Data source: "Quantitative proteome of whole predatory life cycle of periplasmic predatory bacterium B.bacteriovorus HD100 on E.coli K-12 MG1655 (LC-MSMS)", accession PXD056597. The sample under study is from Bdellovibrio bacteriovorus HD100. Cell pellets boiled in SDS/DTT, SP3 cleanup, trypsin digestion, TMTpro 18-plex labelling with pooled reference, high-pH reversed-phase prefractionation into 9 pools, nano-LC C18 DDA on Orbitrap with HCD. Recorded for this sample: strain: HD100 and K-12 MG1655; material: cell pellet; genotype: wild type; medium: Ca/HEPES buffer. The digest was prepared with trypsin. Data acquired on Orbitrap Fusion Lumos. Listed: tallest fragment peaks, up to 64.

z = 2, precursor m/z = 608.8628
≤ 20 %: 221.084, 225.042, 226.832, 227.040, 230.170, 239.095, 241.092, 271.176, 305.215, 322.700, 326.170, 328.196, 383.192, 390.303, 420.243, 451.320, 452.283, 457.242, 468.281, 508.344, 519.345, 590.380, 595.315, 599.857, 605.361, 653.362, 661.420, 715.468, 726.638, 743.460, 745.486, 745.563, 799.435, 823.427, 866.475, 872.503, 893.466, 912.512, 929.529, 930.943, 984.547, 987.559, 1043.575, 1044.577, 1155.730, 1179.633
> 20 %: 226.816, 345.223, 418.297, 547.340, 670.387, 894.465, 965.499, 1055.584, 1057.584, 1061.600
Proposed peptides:
* [+304.2071]-LEPVEGLR - 95%
Chemical formula: C48[13C]7H94N12[15N]2O16; Error: -3.1 ppm; Bonds covered: 5 of 7; Protein match: Lipoprotein releasing system transmembrane protein (lolC, Q6MMY1); Location: 396-403; Organism: Bdellovibrio bacteriovorus
Annotation:
271.176: y(2)-NH3
305.215: whole tag
326.170: int EPV
328.196: y(3)-NH3
345.223: y(3)
383.192: int PVEG
390.303: a(1)
418.297: b(1)
457.242: y(4)-NH3
519.345: a(2)
547.340: b(2)
599.857: prec-H2O^2
653.362: y(6)-NH3
670.387: y(6)
715.468: a(4)
743.460: b(4)
799.435: y(7)
872.503: b(5)
929.529: b(6)